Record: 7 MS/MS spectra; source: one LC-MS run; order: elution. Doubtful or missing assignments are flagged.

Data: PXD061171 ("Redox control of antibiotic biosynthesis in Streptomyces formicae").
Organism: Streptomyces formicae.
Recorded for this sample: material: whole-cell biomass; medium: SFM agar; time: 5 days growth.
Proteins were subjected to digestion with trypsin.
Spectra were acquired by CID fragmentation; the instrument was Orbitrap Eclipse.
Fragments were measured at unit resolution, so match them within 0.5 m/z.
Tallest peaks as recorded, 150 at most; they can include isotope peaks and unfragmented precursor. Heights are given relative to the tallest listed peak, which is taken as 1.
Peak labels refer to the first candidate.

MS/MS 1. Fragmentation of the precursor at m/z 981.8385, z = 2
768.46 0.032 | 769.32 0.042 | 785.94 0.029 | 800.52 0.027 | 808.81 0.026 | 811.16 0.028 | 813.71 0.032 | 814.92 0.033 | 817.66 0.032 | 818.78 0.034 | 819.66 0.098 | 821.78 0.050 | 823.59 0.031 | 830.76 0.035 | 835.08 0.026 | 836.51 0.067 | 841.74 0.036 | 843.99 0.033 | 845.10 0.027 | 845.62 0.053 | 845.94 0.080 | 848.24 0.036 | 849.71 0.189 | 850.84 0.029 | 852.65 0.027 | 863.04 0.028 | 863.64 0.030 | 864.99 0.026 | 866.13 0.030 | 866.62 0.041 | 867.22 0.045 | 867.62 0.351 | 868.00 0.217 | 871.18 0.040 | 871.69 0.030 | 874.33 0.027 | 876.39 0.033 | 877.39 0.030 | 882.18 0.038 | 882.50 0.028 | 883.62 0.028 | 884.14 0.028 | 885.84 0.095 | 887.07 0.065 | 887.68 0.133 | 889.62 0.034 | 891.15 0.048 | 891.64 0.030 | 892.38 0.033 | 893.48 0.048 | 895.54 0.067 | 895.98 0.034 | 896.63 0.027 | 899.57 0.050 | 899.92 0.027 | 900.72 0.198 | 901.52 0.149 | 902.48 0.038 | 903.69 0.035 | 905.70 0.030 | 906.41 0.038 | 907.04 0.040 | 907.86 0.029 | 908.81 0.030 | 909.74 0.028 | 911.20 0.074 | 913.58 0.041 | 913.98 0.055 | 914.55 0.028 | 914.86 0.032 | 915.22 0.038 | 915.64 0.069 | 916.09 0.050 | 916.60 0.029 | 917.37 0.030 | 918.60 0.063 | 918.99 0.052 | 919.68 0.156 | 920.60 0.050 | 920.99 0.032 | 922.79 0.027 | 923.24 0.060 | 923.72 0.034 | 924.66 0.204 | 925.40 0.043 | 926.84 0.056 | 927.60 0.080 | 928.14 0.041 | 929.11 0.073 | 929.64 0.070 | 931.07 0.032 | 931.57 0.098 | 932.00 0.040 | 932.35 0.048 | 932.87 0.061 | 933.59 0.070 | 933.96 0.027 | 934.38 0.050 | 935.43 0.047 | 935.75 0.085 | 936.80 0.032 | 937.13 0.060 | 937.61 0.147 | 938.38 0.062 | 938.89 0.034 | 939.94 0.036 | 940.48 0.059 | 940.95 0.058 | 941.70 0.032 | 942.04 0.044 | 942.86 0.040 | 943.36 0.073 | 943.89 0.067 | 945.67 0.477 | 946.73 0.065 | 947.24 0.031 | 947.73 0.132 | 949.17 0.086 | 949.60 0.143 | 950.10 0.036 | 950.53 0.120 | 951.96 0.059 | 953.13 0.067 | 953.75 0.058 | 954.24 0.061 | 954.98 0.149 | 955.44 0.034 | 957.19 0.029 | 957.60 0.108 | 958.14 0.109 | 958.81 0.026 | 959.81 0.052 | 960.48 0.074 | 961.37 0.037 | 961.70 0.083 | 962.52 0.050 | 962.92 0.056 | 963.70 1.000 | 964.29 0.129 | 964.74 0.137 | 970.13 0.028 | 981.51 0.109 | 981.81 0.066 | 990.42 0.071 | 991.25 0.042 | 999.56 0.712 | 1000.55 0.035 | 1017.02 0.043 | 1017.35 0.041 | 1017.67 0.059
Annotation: nothing assigned
Peptide call: unidentified

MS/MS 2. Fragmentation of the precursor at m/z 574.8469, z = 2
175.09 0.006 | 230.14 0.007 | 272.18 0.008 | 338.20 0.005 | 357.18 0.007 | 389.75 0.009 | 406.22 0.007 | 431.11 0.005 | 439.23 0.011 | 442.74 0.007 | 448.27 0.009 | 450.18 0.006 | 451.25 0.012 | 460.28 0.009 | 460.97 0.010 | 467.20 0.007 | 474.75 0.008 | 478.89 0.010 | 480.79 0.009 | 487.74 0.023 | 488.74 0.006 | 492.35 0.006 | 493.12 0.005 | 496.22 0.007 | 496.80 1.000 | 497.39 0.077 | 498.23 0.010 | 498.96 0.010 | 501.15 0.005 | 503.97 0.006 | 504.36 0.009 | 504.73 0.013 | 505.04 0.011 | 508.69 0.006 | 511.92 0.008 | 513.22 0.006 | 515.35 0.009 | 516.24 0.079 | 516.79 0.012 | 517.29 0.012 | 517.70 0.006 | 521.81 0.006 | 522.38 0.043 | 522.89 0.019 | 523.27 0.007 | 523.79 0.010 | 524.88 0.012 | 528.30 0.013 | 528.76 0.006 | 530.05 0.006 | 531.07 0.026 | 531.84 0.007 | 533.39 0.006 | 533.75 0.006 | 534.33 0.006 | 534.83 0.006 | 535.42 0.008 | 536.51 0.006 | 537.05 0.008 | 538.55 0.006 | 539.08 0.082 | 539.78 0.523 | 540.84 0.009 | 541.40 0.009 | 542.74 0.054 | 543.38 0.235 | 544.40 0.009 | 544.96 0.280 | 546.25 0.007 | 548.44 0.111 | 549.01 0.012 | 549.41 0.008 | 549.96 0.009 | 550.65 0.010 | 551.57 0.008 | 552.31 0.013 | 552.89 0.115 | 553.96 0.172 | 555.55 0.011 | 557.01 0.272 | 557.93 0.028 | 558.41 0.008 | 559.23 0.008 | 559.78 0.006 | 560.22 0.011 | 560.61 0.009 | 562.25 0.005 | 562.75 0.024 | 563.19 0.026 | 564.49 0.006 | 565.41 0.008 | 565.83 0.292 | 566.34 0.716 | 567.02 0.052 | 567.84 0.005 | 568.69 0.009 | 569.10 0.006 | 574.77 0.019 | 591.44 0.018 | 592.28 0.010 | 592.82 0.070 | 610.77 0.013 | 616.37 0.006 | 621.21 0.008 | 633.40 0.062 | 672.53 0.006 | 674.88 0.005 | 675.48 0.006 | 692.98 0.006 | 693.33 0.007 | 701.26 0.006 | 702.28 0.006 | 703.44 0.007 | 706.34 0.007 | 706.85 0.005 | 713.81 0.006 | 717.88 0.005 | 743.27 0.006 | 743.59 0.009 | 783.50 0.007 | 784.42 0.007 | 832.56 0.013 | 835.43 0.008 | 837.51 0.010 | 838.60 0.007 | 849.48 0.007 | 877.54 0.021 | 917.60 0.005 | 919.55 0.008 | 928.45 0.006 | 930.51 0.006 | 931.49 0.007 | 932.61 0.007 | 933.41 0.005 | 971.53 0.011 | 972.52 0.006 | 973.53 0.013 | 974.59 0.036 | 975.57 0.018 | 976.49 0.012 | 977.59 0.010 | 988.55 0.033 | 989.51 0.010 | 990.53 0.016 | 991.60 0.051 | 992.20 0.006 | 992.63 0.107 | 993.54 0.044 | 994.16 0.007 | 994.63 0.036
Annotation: nothing assigned
Peptide call: unidentified

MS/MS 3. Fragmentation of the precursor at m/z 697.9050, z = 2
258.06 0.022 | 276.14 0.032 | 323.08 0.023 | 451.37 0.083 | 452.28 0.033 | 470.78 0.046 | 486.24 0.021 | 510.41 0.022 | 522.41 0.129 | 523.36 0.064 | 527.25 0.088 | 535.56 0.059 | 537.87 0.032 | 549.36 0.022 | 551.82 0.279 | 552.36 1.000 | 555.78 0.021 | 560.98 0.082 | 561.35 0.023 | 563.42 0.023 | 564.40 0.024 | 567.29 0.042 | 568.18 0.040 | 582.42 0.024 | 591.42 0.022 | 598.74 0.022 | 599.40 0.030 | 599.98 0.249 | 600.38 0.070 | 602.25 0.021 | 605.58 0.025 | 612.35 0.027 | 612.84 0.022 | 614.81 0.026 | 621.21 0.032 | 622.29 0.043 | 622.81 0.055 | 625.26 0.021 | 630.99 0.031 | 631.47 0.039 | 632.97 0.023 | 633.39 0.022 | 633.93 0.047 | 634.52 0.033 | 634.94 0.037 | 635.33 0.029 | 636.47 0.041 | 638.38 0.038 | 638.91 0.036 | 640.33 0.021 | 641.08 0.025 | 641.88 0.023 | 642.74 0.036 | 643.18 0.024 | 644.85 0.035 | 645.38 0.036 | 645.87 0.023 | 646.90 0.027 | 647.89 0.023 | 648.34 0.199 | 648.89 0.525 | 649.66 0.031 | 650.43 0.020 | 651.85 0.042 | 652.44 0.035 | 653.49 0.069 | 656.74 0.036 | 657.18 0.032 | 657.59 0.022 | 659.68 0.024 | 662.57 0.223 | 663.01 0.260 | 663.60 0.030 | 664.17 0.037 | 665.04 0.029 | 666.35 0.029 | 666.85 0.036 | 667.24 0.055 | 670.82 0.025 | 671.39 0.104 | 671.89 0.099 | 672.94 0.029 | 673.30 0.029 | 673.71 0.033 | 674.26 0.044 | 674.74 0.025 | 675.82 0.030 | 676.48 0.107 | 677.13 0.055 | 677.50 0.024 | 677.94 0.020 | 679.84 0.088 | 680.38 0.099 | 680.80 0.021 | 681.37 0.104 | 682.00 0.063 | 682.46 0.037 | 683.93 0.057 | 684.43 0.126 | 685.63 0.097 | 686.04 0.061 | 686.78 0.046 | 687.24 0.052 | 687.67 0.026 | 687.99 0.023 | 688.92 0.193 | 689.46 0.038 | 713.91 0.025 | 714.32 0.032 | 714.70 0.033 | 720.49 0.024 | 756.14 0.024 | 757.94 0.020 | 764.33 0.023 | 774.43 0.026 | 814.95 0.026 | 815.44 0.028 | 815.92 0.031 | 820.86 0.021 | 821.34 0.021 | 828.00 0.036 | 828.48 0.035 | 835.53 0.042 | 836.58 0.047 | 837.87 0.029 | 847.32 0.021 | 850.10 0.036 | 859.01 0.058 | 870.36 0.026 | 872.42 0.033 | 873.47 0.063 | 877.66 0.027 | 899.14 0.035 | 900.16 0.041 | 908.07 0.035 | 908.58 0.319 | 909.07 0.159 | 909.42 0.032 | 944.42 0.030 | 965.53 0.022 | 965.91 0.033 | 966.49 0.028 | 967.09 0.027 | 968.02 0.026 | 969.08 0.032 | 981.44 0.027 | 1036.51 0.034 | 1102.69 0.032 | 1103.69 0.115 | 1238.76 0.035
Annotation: nothing assigned
Peptide call: no confident match

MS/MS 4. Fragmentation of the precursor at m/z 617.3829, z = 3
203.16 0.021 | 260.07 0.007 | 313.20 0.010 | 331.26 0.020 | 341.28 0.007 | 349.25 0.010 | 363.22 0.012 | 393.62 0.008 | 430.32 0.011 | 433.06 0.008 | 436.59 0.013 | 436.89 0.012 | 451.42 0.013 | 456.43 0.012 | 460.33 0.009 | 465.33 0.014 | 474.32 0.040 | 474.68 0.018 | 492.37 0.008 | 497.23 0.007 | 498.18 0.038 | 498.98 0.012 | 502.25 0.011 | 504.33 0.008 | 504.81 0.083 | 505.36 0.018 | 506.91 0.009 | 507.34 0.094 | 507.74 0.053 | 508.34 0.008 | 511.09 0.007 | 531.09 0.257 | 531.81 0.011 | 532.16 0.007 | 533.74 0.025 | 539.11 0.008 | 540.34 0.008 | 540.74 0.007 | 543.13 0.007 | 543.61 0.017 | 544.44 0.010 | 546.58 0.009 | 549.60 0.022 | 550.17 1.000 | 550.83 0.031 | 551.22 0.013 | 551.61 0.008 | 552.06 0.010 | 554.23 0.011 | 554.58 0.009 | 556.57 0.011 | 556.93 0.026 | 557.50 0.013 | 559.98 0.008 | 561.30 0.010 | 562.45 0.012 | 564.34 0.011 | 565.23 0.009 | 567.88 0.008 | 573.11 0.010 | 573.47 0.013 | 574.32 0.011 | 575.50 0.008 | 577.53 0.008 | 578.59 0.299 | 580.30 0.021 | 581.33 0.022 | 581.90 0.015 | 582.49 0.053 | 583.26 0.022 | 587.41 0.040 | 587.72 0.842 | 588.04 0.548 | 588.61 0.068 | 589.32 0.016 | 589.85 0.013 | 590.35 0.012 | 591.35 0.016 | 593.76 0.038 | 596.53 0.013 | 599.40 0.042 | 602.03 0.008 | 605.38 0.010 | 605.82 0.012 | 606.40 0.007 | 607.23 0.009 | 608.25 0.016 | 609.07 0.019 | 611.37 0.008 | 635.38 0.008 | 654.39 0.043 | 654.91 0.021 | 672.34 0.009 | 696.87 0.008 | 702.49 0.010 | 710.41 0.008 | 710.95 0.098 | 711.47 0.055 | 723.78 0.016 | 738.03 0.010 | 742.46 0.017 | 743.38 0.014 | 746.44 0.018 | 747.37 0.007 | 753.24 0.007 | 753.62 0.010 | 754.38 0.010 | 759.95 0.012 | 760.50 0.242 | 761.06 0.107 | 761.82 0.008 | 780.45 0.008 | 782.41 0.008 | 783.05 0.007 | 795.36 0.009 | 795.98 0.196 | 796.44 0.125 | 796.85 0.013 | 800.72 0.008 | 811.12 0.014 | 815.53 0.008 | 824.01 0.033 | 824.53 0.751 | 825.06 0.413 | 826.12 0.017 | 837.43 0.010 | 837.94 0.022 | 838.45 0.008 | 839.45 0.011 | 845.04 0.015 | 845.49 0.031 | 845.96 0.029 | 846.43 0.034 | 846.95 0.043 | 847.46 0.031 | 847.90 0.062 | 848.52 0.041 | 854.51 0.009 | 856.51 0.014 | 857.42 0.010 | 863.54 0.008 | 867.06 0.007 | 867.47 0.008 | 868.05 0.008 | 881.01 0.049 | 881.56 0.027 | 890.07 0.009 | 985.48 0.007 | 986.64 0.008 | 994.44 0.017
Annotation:
203.16,y2 +LA
504.81,b3²⁺ +(tmtpro)-RK(tmtpro)D
710.95,b7²⁺
760.50,b8²⁺ +V
507.34,b8³⁺
795.98,b9²⁺ +A
531.09,b9³⁺
824.53,b10²⁺ +G
550.17,b10³⁺
881.01,b11²⁺ +L
587.72,b11³⁺
Peptide call: (tmtpro)-RK(tmtpro)DVAELVAGLA
Posterior probability: 0.98
Chemical formula: C70[13C]14H146N18[15N]4O23
Precursor mass error: -0.7 ppm
Backbone bonds with an ion: 6 of 11

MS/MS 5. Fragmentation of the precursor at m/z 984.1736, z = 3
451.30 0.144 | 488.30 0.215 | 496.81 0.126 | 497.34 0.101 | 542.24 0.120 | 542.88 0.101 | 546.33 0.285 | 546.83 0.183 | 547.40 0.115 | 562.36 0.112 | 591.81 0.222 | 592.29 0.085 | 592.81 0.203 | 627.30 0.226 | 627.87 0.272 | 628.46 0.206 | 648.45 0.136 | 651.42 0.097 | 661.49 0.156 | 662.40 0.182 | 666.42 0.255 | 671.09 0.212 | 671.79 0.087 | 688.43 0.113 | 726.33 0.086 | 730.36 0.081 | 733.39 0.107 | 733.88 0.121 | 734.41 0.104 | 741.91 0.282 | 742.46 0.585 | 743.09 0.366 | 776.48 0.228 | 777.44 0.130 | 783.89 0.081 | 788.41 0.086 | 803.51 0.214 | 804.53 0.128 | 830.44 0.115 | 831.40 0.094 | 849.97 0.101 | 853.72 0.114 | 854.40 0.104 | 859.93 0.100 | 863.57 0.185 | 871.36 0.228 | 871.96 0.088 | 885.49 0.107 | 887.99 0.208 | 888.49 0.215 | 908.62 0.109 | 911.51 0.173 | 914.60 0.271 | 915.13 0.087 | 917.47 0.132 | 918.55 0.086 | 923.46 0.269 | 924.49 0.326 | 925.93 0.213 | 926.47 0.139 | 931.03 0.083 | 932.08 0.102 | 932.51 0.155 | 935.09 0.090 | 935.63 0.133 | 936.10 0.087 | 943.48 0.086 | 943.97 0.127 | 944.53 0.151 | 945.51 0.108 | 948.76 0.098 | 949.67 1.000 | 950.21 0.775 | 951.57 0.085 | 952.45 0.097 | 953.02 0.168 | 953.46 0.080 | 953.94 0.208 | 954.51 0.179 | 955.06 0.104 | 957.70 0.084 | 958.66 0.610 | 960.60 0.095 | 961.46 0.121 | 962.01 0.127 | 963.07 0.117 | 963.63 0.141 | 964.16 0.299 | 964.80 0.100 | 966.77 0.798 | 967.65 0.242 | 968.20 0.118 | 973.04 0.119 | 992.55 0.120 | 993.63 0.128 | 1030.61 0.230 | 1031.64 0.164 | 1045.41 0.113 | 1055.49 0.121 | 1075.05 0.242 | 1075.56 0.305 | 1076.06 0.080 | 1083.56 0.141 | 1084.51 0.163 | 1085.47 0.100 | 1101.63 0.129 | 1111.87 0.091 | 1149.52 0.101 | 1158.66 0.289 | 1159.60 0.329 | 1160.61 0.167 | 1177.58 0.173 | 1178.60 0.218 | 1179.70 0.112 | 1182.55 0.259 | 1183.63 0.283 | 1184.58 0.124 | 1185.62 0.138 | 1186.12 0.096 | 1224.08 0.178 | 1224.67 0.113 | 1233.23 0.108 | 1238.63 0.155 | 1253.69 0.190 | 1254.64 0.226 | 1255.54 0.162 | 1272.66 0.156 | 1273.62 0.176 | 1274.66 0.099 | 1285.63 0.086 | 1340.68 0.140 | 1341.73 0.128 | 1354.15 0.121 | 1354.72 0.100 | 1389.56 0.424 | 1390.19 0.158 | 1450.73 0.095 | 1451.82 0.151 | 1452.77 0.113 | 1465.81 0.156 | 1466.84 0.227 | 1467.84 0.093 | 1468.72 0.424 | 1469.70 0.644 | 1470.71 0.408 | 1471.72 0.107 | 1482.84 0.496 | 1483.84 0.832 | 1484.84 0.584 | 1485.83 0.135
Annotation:
488.30,y4
688.43,y6 +SI
803.51,y7 +D
1030.61,y9 +NL
1101.63,y10 +A
1158.66,y11 +G
1272.66,y12 +N
1482.84,y14 +PL
741.91,y14²⁺
562.36,b3 +(tmtpro)-AGE
661.49,b4 +V
776.48,b5 +D
923.46,b6 +F
1083.56,b7 +C(cam)
1182.55,b8 +V
1253.69,b9 +A
1340.68,b10 +S
1468.72,b11 +Q
1450.73,b11-H2O
777.44,b5+i
804.53,y7+i
1031.64,y9+i
1341.73,b10+i
Peptide call: (tmtpro)-AGEVDFC(cam)VASQPLNGANLDSIELAR
Posterior probability: 0.90
Chemical formula: C120[13C]7H205N33[15N]2O43S
Precursor mass error: +5.5 ppm
Backbone bonds with an ion: 16 of 24

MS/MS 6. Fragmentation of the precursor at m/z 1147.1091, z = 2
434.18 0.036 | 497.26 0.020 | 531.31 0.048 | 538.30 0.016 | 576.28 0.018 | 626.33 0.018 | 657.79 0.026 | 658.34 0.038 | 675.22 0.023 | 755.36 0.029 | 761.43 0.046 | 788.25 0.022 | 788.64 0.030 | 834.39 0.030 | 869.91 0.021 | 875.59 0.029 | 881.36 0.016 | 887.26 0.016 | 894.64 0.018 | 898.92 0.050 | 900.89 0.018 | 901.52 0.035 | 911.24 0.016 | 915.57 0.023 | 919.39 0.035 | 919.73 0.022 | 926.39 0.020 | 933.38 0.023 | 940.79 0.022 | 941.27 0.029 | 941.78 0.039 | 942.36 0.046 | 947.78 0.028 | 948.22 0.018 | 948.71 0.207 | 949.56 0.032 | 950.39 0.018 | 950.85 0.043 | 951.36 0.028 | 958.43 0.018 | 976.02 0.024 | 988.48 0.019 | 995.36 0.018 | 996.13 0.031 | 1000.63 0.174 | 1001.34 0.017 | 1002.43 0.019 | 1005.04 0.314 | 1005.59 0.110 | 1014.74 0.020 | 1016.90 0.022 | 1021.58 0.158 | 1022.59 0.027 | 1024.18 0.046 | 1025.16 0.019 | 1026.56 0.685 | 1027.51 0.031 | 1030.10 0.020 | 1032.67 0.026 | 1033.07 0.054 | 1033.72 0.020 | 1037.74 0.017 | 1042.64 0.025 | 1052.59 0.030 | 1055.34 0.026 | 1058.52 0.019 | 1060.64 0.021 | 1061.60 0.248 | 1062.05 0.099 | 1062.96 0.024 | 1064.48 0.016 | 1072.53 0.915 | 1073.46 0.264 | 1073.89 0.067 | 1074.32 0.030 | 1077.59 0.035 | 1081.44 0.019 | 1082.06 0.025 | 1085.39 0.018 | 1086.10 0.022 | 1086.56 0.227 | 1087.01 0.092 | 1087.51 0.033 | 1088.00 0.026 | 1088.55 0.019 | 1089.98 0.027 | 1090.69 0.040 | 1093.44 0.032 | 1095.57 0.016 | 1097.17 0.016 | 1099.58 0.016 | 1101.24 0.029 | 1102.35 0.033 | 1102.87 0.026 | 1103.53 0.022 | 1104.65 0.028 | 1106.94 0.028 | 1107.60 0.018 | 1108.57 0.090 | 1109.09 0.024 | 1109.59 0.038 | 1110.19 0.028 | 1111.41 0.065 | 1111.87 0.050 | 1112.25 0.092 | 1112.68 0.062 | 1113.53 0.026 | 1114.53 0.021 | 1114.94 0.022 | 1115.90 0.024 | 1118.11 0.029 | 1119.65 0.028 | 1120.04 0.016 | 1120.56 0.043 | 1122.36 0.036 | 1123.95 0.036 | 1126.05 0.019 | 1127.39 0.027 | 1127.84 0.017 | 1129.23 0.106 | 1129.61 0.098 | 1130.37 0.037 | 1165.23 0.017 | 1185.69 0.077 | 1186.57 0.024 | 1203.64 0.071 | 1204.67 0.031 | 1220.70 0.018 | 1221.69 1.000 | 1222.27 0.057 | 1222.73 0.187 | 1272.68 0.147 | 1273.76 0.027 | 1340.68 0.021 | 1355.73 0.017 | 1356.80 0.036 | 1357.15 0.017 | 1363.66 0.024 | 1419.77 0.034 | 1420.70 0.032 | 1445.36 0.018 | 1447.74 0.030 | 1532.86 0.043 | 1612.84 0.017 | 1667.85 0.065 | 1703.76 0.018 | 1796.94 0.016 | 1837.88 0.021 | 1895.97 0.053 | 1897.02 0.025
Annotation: nothing assigned
Peptide call: no reliable match

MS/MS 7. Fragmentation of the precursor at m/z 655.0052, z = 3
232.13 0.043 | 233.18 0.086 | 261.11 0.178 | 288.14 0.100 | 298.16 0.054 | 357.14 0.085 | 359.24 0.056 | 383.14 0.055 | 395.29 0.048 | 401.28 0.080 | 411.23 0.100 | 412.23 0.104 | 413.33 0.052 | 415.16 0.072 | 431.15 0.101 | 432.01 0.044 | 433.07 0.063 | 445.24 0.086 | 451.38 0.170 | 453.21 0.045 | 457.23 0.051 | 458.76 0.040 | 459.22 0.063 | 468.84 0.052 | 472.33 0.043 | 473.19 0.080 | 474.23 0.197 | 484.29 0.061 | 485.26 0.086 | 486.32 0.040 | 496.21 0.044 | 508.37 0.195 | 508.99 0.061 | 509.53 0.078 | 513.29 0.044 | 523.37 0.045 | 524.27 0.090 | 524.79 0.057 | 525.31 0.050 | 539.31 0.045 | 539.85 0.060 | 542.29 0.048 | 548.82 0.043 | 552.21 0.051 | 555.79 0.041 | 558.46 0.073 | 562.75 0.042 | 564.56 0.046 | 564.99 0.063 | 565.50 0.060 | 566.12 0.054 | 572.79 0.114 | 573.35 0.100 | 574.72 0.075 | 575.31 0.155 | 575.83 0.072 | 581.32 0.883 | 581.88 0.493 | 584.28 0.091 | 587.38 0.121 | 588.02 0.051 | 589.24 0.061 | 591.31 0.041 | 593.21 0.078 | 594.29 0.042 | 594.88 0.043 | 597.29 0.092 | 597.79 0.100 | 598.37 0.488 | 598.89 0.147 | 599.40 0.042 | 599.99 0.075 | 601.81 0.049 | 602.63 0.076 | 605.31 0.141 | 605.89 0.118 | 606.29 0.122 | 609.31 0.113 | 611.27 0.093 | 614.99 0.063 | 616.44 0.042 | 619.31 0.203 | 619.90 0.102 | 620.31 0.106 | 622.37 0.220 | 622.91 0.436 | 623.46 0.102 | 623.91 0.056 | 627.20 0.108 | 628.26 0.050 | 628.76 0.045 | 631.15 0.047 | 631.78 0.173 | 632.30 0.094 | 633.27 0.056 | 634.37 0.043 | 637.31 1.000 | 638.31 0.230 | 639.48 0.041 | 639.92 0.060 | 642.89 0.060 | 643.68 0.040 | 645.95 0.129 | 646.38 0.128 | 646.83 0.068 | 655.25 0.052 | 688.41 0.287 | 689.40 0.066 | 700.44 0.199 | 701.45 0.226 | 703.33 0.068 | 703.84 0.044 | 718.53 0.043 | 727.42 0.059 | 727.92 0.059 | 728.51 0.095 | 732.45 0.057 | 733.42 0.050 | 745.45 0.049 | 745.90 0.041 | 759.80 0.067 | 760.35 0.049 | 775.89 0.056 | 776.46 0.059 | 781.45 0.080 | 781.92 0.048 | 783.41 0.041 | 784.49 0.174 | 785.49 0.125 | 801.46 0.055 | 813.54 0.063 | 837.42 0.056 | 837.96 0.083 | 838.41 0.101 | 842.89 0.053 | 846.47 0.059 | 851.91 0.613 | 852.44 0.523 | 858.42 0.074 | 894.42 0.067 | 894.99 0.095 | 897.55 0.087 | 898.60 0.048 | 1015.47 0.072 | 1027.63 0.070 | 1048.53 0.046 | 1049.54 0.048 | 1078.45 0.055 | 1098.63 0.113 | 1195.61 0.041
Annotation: nothing assigned
Peptide call: unknown